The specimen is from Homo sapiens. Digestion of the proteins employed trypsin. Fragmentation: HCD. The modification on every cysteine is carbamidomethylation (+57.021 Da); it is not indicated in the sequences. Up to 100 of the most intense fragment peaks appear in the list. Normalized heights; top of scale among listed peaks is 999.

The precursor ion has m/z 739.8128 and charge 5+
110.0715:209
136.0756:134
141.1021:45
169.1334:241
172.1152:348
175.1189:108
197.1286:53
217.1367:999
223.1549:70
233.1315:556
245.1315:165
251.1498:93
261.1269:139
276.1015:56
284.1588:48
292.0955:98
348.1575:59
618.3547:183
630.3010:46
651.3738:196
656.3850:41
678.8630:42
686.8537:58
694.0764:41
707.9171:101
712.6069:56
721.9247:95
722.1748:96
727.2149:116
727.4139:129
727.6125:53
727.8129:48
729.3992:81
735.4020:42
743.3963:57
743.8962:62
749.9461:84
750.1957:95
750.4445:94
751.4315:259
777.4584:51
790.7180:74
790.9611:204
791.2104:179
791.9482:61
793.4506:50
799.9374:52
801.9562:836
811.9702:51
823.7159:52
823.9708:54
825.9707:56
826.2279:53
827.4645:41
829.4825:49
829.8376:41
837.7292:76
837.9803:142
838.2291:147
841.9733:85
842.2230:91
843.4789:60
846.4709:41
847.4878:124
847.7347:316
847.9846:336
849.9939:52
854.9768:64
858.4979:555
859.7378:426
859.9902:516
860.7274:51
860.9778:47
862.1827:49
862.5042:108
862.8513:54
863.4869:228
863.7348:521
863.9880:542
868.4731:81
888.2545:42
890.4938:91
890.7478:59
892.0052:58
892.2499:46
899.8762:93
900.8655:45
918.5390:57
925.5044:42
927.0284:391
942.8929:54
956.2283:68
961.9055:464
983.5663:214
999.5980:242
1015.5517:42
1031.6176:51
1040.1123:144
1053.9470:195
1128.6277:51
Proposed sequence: M(+15.99)ISGMYLGEIVRHILLHLTSLGVLFRGQQIQR - favoured, 65% / MISGM(+15.99)YLGEIVRHILLHLTSLGVLFRGQQIQR - outside chance, 30%
These differ only in where the modification sits.
Measured neutral mass: 3694.028 Da
Explained peaks (first sequence): immonium H 110.0715, immonium Y 136.0756, y1 175.1189, b2-64 197.1286, a2 233.1315, b2 261.1269, internal SGM 276.1015, b3-64 284.1588, b3 348.1575, y16^3+ 618.3547, y11^2+ 651.3738, y12^2+ 707.9171, y6 729.3992, y13^2+ 751.4315, y14-17^2+ 793.4506, y14^2+ 801.9562, y15-17^2+ 849.9939, y15^2+ 858.4979, y22^3+ 862.1827, y7-17 868.4731, y23^3+ 899.8762, y16^2+ 927.0284, y24^3+ 942.8929, y25^3+ 961.9055, y17^2+ 983.5663, y26^3+ 999.5980, y8-17 1015.5517, y18^2+ 1040.1123, y27^3+ 1053.9470, y9-17 1128.6277